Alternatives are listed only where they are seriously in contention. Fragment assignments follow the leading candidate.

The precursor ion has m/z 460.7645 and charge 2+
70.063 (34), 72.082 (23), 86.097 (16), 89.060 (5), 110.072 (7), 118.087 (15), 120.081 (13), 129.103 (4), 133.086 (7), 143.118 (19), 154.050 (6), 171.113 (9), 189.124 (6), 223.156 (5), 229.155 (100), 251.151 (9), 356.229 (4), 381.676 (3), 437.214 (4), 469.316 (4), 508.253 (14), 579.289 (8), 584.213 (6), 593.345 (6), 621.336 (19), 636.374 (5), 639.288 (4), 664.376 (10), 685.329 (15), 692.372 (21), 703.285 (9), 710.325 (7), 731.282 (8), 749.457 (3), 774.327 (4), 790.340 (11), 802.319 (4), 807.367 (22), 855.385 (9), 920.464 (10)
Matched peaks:
70.063 → immonium P
86.097 → immonium L/I
110.072 → immonium H
143.118 → internal LG-28
171.113 → internal LG
223.156 → a2
229.155 → y2
251.151 → b2
437.214 → b4
508.253 → b5
593.345 → a6
621.336 → b6
664.376 → a7
692.372 → b7
Assignment: HLGEALAPL
Confidence: 95%
Formula: C42H69N11O12
Precursor error: +1.9 ppm
Explained intensity: 56%
Cleavages seen: 5 of 8
Protein: Neurosecretory protein VGF (VGF, O15240)
Order not fixed by the main ion series: H1-L2, G3-E4, P8-L9

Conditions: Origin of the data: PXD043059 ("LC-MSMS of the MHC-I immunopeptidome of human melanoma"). The sample was sourced from Homo sapiens. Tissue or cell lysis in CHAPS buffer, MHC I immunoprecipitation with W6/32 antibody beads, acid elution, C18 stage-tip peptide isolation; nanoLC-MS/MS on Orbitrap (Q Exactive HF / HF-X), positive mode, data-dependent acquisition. Conditions of this sample: extract: MHC class I immunoprecipitated peptides. Enzyme field: none; sample not digested.